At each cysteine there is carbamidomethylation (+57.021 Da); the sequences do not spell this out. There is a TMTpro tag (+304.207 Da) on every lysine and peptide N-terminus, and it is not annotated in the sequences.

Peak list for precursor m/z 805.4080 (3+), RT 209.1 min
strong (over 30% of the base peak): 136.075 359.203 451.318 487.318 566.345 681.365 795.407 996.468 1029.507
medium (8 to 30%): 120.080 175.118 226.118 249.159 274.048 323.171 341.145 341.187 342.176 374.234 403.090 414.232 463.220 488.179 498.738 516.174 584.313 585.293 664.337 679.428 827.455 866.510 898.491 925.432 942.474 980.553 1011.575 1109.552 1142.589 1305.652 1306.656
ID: S[+79.9663]LPAGDALYLSFNPPQPSR, confident, 99%
Modifications: phosphorylation on S1 | Calculated monoisotopic mass: 2413.2004 Da | Protein match: Rho guanine nucleotide exchange factor 2 (ARHGEF2, Q92974) | Protein positions: 886-904 | Precursor neutral mass: 2413.202 Da | Stretches of unproven order: S1-L2, P3-D6, P15-Q16, P17-S18
Explained peaks:
120.080 → imm(F)
136.075 → imm(Y)
175.118 → y1
226.118 → int PQ
323.171 → int PPQ
341.145 → int PAGD
341.187 → y6(2+)
342.176 → y3-17
359.203 → y3
463.220 → int DALY
487.318 → b2-98
584.313 → y5
585.293 → b2
664.337 → b3-18
681.365 → y6
795.407 → y7
827.455 → b6-98
898.491 → b7-98
925.432 → b6
942.474 → y8
996.468 → b7
1011.575 → b8-98
1029.507 → y9
1109.552 → b8
1142.589 → y10
1305.652 → y11
1306.656 → y11 M+1

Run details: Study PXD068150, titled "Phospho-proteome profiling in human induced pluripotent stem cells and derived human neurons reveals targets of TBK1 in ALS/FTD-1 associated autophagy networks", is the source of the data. The sample analysed here came from Homo sapiens. The sample: method: TMTpro 18-plex, Orbitrap HCD MS2. enzyme=trypsin. The method of fragmentation was HCD.